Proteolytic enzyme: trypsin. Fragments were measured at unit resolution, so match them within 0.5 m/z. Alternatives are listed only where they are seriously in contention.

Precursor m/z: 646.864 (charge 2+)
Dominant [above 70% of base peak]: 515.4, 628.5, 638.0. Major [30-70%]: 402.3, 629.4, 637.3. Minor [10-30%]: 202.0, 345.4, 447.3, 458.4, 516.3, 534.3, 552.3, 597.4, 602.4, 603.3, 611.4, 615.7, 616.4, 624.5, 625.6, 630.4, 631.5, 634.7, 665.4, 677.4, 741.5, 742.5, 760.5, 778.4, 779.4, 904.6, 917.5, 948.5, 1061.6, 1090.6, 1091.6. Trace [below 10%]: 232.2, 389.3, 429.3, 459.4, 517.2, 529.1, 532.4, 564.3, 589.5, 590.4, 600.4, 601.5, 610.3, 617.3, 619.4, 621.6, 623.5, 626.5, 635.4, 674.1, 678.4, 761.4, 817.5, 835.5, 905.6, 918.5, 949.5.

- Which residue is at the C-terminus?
  Arginine, i.e. R.

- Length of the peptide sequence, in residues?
  The peptide is 12 residues long.

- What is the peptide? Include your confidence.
  TTGEYIIGIIGR
Confidence: near certain
Close rivals: -

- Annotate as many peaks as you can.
  345.4: y3 | 458.4: y4 | 515.4: y5 | 628.5: y6 | 741.5: y7 | 904.6: y8 | 1090.6: y10 | 389.3: b4 | 552.3: b5 | 665.4: b6 | 778.4: b7 | 835.5: b8 | 948.5: b9 | 1061.6: b10 | 534.3: b5-H2O | 760.5: b7-H2O | 817.5: b8-H2O | 232.2: y2 or a3 | 638.0: precursor-H2O 2+ | 516.3: y5 13C | 742.5: y7 13C | 761.4: b7-H2O 13C | 779.4: b7 13C | 905.6: y8 13C | 949.5: b9 13C | 1091.6: y10 13C

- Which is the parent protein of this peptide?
  ADAM 17-like protease (CGI_10028145, K1RK17), residues 817 to 828; the same sequence is also encoded elsewhere (other genes: 3).

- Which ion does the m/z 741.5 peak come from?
  The ion y7 gives the peak at m/z 741.5; it corresponds to the last 7 residues (IIGIIGR), charge 1+.

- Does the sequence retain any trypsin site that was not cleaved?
  It has none.